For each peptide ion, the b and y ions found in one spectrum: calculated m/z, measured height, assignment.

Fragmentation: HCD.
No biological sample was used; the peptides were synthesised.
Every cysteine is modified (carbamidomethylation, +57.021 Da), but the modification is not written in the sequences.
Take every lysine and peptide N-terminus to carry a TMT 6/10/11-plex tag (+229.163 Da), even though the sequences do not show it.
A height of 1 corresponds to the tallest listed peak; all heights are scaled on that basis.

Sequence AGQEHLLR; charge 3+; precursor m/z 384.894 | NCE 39
401.287(1.00) [y(3)] 175.119(0.95) [y(1)] 358.229(0.77) [b(2)] 486.287(0.70) [b(3)] 288.203(0.61) [y(2)]
301.207(0.39) [b(1)] 538.346(0.34) [y(4)] 615.330(0.34) [b(4)] 269.677(0.29) [y(4)(2+)] 376.698(0.12) [b(5)(2+)]
667.389(0.09) [y(5)] 852.469(0.04) [y(7)] 426.738(0.02) [y(7)(2+)]

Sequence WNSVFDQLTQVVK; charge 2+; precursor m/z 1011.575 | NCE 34
376.276(1.00) [y(1)] 978.488(0.67) [b(6)] 475.344(0.43) [y(2)] 716.393(0.41) [b(4)] 803.519(0.38) [y(5)]
1044.661(0.34) [y(7)] 416.250(0.31) [b(1)] 617.324(0.27) [b(3)] 574.413(0.25) [y(3)] 1306.757(0.25) [y(9)]
1106.547(0.23) [b(7)] 863.461(0.21) [b(5)] 702.471(0.20) [y(4)] 1219.631(0.19) [b(8)] 1547.806(0.19) [b(11)]
530.292(0.17) [b(2)] 916.603(0.16) [y(6)] 1448.737(0.14) [b(10)] 1320.679(0.11) [b(9)] 1159.688(0.10) [y(8)]
1606.900(0.10) [y(12)] 1646.874(0.09) [b(12)] 1492.857(0.08) [y(11)] 1405.825(0.07) [y(10)]

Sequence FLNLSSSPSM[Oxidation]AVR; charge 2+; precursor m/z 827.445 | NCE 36
377.239(1.00) [b(1)] 604.366(0.75) [b(3)] 175.119(0.58) [y(1)] 490.323(0.49) [b(2)] 978.546(0.46) [b(7)]
717.450(0.39) [b(4)] 804.482(0.29) [b(5)] 891.514(0.25) [b(6)] 345.224(0.16) [y(3)] 1162.631(0.13) [b(9)]
274.187(0.07) [y(2)] 937.441(0.06) [y(9)] 1164.568(0.05) [y(11)] 1277.652(0.05) [y(12)] 1050.525(0.04) [y(10)]
676.345(0.03) [y(6)] 850.409(0.03) [y(8)] 1479.771(0.03) [b(12)] 1380.703(0.02) [b(11)] 1075.599(0.01) [b(8)]
1309.666(0.01) [b(10)]

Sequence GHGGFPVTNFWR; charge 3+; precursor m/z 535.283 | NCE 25
460.243(1.00) [y(7)(2+)] 685.362(0.91) [b(5)] 723.357(0.65) [y(5)] 343.185(0.62) [b(5)(2+)] 919.478(0.59) [y(7)]
269.650(0.31) [b(4)(2+)] 538.294(0.25) [b(4)] 822.426(0.24) [y(6)] 622.310(0.15) [y(4)] 441.245(0.14) [b(7)(2+)]
391.711(0.12) [b(6)(2+)] 424.251(0.06) [b(2)] 508.267(0.06) [y(3)] 241.140(0.05) [b(3)(2+)] 533.777(0.05) [y(8)(2+)]
491.769(0.04) [b(8)(2+)] 175.119(0.03) [y(1)] 212.629(0.03) [b(2)(2+)] 361.198(0.03) [y(2)] 481.272(0.03) [b(3)]
548.790(0.02) [b(9)(2+)] 881.483(0.02) [b(7)] 362.182(0.01) [y(5)(2+)]